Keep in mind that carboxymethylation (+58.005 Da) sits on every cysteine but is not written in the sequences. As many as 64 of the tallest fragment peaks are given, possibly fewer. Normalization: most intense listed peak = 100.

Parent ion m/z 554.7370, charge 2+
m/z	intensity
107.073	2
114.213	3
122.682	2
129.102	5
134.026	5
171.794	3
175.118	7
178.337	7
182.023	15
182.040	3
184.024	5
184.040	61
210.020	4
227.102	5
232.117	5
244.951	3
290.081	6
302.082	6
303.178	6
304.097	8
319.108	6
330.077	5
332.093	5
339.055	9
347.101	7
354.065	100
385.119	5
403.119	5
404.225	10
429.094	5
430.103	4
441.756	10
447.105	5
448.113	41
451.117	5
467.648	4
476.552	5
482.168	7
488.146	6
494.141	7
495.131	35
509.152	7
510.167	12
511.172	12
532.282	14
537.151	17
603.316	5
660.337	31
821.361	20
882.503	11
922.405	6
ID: EGTCGAQTQR
ID confidence: 99%
Formula: C41H69N15O19S | Backbone bonds with an ion: 8 of 9 | Residues whose order the peaks leave open: E1-G2
Matched peaks:
y1 175.118
y2 303.178
y3 404.225
b5-H2O 488.146
y4 532.282
y5 603.316
y6 660.337
y7 821.361
y8 922.405

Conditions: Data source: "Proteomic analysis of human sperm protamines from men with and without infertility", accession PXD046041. Species: Homo sapiens. The study assesses protamine isoforms and post-translational modifications in human sperm to find how they differ in infertile men with reduced sperm motility or low sperm count. Sperm from fertile normozoospermic men, infertile asthenozoospermic men and infertile oligoasthenoteratozoospermic men were analysed by top-down and bottom-up LC-MS. These bottom-up runs digest gel-isolated protamine bands with trypsin, chymotrypsin or elastase. Experimental condition: material: sperm; extract: acid-extracted protamines, gel bands of protamine 1 and 2. Digestion of the proteins employed trypsin. Acquisition was done on Orbitrap Fusion Lumos.